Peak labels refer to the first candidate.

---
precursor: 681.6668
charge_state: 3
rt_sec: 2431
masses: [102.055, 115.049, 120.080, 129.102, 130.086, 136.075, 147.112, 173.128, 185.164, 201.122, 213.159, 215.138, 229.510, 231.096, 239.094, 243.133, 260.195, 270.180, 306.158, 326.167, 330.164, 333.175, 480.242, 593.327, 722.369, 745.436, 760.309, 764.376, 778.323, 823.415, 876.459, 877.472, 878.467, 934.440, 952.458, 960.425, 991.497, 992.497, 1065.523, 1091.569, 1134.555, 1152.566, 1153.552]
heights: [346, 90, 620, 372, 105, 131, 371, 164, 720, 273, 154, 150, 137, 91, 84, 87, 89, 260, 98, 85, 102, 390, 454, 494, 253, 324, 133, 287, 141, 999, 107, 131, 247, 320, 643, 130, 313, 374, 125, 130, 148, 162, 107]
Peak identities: 102.055 imm(E); 120.080 imm(F); 129.102 y_1-H2O; 130.086 y_1-NH3; 147.112 y_1; 173.128 LS-CO internal; 185.164 a_2; 201.122 LS internal; 213.159 b_2; 215.138 EL-CO internal; 231.096 ET internal; 243.133 EL internal; 330.164 SEL internal; 333.175 y_3; 480.242 y_4; 593.327 y_5; 722.369 y_6; 760.309 b_7-H2O; 778.323 b_7; 823.415 y_7; 934.440 y_8-H2O; 952.458 y_8; 960.425 b_9-H2O; 1134.555 y_10-H2O; 1152.566 y_10
ID: VLSDM[Oxidation]SELSLETELFGEK
Probability: 0.99
Modifications: oxidation on M5
Molecular formula: C88H143N19O34S
Error: +1.0 ppm
Intensity explained: 71%
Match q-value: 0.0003
Protein's organism: Vibrio cholerae
Neutral mass: 2041.979 Da

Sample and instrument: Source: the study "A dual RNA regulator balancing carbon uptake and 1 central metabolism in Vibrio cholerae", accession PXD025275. Derived from Vibrio cholerae O1 biovar El Tor str. N16961. Conditions of this sample: material: cell lysate immunoprecipitate; genotype: wild type with empty vector control; treatment: anti-FLAG pull-down; medium: LB; time: mid-log phase. Proteins were cut into peptides with trypsin. MS/MS on Q Exactive Plus, fragmentation by HCD.